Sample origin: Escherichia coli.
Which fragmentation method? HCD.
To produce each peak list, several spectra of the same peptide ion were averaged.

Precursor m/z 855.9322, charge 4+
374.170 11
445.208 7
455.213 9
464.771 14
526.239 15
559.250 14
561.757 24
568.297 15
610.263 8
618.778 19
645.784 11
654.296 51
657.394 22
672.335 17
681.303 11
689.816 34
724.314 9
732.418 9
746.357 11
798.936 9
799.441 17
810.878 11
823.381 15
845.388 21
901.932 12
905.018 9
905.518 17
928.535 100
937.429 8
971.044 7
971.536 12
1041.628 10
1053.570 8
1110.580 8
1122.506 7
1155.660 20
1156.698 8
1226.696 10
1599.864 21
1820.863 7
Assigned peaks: y6 = 732.418, y8 +PV = 928.535, y8++ = 464.771, y9 +L = 1041.628, y10 +N = 1155.660, y11 +A = 1226.696, y14 +PEF = 1599.864, b10-H2O++ = 610.263, b11-H2O++ = 645.784, b12-H2O++ = 681.303, PEF internal = 374.170, PEFA internal = 445.208, PVEE internal = 455.213, PEFAN internal = 559.250, PVEEL internal = 568.297, PEFANL internal = 672.335
Peptide: (+58.01)-HHQTYVNNANAALESLPEFANLPVEELITK - tentative